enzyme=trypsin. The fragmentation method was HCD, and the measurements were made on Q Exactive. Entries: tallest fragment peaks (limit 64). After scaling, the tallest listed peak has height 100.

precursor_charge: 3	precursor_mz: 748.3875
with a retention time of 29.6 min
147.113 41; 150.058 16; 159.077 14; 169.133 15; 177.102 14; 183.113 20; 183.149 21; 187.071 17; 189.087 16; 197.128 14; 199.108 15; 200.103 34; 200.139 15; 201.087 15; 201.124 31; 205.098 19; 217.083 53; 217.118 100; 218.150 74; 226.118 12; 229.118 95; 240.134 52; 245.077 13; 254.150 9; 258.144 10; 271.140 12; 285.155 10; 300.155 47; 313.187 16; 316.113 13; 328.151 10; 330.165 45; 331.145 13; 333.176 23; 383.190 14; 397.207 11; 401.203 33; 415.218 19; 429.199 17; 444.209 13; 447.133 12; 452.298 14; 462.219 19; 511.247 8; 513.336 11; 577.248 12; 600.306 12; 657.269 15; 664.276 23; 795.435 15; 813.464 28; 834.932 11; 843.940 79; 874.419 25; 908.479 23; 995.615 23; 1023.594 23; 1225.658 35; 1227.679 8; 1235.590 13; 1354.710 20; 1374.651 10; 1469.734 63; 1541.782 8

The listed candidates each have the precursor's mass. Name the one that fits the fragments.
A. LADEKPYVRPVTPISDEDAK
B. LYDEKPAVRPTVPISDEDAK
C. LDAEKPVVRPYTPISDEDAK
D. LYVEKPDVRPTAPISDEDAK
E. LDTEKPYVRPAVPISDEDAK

C, peptide LDAEKPVVRPYTPISDEDAK.

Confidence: 0.99
Annotated peaks: 147.113 [y1+]; 218.150 [y2+]; 333.176 [y3+]; 462.219 [y4+]; 577.248 [y5+]; 664.276 [y6+]; 874.419 [y8+]; 1235.590 [y11+]; 843.940 [y15++]; 229.118 [b2+]; 300.155 [b3+]; 429.199 [b4+]; 200.139 [y2-H2O+]; 444.209 [y4-H2O+]; 1374.651 [y12-NH3+]; 834.932 [y15-H2O++]; 201.124 [a2+]; 401.203 [a4+]; 316.113 [int(DAE)]; 447.133 [int(SDED)]; 452.298 [int(PVVR)]; 657.269 [int(PISDED)]